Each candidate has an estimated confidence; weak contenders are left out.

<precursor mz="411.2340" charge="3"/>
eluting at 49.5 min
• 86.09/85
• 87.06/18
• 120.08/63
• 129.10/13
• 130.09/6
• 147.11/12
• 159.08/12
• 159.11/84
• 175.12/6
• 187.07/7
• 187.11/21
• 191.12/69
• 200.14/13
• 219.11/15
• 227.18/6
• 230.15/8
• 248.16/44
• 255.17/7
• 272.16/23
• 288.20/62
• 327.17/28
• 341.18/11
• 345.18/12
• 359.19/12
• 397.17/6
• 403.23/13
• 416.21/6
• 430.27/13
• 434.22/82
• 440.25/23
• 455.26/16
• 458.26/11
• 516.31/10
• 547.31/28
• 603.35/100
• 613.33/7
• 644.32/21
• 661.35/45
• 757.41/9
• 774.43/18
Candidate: SVTGLINIGETK, 0.99
PTMs: none; Formula: C53H94N14O19; Precursor error: -1.5 ppm; Bond coverage: 8 of 11; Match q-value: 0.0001; Source protein: catechol O-methyltransferase (SMACR_03043, A0A8S8ZNT0); Neutral mass: 1230.680 Da
Identified fragments:
159.11 a2
434.22 y4
661.35 y6
248.16 y2
327.17 b4-H2O
547.31 y5
440.25 b5-H2O
272.16 internal TGL
644.32 y6-NH3
187.11 b2
87.06 immonium N
774.43 y7
129.10 y1-H2O
430.27 a5
147.11 y1
345.18 b4
159.08 internal TG
359.19 y3-H2O
458.26 b5
757.41 y7-NH3
230.15 y2-H2O
187.07 internal GE
130.09 y1-NH3
227.18 internal LI
416.21 y4-H2O

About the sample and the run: Taxon: Sordaria macrospora. Conditions of this sample: strain: R19027 (wild type); genotype: wild type; genome: PRJNA391581; material: mycelium; time: 7 days; medium: BMM liquid medium; method: trypsin digestion, pH 8. The proteins were cleaved with trypsin.